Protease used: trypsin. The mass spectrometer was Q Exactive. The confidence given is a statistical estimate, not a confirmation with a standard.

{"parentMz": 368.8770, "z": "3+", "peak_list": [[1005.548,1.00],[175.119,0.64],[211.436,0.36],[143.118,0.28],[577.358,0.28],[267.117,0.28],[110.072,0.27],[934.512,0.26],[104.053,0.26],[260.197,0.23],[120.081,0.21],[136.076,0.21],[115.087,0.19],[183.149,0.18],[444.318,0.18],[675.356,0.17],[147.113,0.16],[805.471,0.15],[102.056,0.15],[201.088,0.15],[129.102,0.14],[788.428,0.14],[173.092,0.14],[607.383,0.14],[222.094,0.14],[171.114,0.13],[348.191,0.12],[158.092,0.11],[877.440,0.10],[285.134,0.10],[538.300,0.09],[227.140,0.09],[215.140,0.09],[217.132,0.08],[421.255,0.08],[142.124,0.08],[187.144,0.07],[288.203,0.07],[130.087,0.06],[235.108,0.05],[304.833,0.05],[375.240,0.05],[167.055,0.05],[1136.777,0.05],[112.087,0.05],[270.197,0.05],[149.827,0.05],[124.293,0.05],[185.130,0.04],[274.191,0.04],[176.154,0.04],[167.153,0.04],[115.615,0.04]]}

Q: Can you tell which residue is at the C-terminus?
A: Arginine (R)

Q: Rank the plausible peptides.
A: VAELDRFVR (confident)

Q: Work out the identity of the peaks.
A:
ion	m/z
y1 +R	175.119
y2 +V	274.191
y3 +F	421.255
y4 +R	577.358
y6 +LD	805.471
y7 +E	934.512
y8 +A	1005.548
b2 +VA	171.114
y1-NH3	158.092
y5-NH3	675.356
a2	143.118
int AE-CO	173.092
int AE	201.088
E immonium	102.056
R-NH3 immonium	112.087
F immonium	120.081

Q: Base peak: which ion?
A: The peak at m/z 1005.548 comes from y8, that is, the last 8 residues (AELDRFVR), charge 1+.